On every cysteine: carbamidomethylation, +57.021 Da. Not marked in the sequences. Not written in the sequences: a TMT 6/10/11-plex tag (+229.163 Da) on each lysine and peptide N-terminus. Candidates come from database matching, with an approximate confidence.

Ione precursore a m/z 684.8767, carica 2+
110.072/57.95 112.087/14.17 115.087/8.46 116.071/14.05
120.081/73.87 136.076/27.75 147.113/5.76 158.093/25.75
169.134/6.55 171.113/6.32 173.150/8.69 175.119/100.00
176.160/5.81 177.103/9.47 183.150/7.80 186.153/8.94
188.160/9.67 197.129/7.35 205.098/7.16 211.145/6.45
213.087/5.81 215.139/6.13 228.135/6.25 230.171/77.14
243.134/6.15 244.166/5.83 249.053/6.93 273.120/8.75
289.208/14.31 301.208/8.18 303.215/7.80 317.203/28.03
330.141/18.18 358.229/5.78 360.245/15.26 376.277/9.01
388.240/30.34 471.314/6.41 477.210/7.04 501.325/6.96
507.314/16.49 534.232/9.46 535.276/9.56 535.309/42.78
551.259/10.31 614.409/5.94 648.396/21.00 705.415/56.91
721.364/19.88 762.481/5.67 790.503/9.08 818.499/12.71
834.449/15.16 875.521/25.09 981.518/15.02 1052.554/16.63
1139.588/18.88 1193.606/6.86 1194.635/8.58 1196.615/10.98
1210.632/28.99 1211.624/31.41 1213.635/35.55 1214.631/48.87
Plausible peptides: {"SAFLGLGFGDR": 0.99}
PTMs: only the fixed ones; Elemental formula: C60[13C]4H98N15[15N]O17; Calculated monoisotopic mass: 1367.7400 Da; Precursor error: -0.9 ppm; Bonds covered: 8 of 10; Precursor neutral mass: 1367.739 Da
Matched peaks: {"112.09": "imm. R-17", "120.08": "imm. F", "158.09": "y1-17", "171.11": "LG internal", "175.12": "y1", "177.10": "GF-28 internal", "205.10": "GF internal", "228.14": "GLG internal", "230.17": "tag ion", "273.12": "y2-17", "289.21": "a1", "317.20": "b1", "330.14": "y3-17", "360.25": "a2", "388.24": "b2", "477.21": "y4-17", "507.31": "a3", "534.23": "y5-17", "535.31": "b3", "551.26": "y5", "648.40": "b4", "705.42": "b5", "721.36": "y7", "790.50": "a6", "818.50": "b6", "834.45": "y8", "875.52": "b7", "981.52": "y9", "1052.55": "y10", "1194.64": "b10"}

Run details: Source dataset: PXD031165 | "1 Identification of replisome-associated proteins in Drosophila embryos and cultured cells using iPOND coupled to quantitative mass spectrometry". Source species: Drosophila melanogaster. Recorded for this sample: extract: iPOND streptavidin pull-down of EdU-labelled nascent chromatin; multiplexed conditions: EdU pulse and thymidine chase replicates. Digestion enzyme: trypsin. MS2 fragmentation method: HCD.